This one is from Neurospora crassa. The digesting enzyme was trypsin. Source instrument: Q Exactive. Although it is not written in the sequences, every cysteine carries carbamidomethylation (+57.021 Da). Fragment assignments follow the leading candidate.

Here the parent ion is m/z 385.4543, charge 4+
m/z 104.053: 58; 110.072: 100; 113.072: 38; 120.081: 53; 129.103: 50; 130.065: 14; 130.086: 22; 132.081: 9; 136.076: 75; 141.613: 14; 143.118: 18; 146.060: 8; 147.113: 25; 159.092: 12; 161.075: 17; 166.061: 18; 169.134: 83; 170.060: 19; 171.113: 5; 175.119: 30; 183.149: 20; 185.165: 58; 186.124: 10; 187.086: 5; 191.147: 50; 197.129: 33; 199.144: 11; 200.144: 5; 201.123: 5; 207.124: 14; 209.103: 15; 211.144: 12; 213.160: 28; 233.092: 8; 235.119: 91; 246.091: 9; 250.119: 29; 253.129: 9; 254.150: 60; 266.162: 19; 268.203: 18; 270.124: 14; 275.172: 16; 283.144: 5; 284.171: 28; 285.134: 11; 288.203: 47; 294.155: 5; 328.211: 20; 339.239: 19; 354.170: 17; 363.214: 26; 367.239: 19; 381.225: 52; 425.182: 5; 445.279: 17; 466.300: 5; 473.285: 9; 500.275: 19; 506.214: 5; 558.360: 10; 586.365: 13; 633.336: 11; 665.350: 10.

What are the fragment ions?
104.053 = immonium M | 110.072 = immonium H | 120.081 = immonium F | 129.103 = y1-H2O | 130.086 = y1-NH3 | 136.076 = immonium Y | 147.113 = y1 | 185.165 = a2 | 213.160 = b2 | 254.150 = int(PVG) | 266.162 = y2-H2O | 284.171 = y2 | 363.214 = y3-H2O | 381.225 = y3 | 425.182 = int(NYF) | 466.300 = b5 | 500.275 = y4-H2O | 665.350 = y5

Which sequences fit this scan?
IVPVGMNYFHPHK
Certainty: very strong

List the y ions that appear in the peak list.
y1, y2, y3 and y5.